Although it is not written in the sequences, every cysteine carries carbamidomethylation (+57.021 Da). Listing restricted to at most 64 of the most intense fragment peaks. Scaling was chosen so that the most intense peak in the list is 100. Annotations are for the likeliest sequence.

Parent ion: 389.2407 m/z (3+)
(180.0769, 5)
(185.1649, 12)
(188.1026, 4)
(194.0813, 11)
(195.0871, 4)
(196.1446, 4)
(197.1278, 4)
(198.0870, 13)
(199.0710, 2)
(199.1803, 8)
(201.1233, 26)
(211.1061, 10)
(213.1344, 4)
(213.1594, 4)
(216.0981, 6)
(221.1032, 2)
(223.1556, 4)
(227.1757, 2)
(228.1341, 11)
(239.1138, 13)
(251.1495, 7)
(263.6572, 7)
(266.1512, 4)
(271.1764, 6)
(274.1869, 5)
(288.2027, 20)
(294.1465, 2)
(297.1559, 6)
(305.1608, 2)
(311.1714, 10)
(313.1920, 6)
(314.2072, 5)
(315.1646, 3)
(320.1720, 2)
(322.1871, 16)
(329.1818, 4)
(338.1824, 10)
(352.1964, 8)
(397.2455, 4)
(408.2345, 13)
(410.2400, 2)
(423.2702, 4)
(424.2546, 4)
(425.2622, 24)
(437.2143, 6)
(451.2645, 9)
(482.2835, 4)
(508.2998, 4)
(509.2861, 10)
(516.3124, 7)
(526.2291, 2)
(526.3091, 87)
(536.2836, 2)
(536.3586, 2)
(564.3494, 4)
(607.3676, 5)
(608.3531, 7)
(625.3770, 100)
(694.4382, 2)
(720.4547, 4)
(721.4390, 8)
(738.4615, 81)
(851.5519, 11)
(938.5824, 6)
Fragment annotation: 288.20 is y2; 425.26 is y3; 213.13 is y3^2+; 526.31 is y4; 263.66 is y4^2+; 625.38 is y5; 313.19 is y5^2+; 738.46 is y6; 851.55 is y7; 938.58 is y8; 228.13 is b2; 315.16 is b3; 271.18 is y2-NH3; 408.23 is y3-NH3; 508.30 is y4-H2O; 509.29 is y4-NH3; 607.37 is y5-H2O; 608.35 is y5-NH3; 720.45 is y6-H2O; 721.44 is y6-NH3; 211.11 is b2-NH3; 297.16 is b3-H2O; 410.24 is b4-H2O; 185.16 is int IV-CO; 188.10 is int QS-CO; 198.09 is int QS-H2O; 199.18 is int II-CO; 201.12 is int SI; 213.16 is int IV; 216.10 is int QS; 221.10 is int TH-H2O; 223.16 is int HL-CO; 227.18 is int II; 239.11 is int TH; 251.15 is int HL; 311.17 is int QSI-H2O; 314.21 is int SII; 320.17 is int VTH-H2O; 329.18 is int QSI; 338.18 is int VTH; 352.20 is int THL; 451.26 is int IVTH
Best hit: VQSIIVTHLR - near certain
Modifications: none; Calculated mass: 1164.6979 Da; Error: +2.0 ppm; Intensity explained: 85%; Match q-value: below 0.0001; Protein match: Uncharacterized protein (LMXM_30_1000, E9B1P7); Stretches of unproven order: V1-Q2, L9-R10

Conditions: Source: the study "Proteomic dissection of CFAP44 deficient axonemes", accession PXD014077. organism=Leishmania mexicana MHOM/GT/2001/U1103. Recorded for this sample: strain: MHOM/GT/2001/U1103 Cas9 T7; material: flagellar skeletons (axonemes) of promastigotes; genotype: parental (Cas9 T7); extract: detergent- and salt-insoluble flagellar skeleton fraction. Digestion protease: trypsin. Spectra were acquired by HCD fragmentation; the instrument was Q Exactive.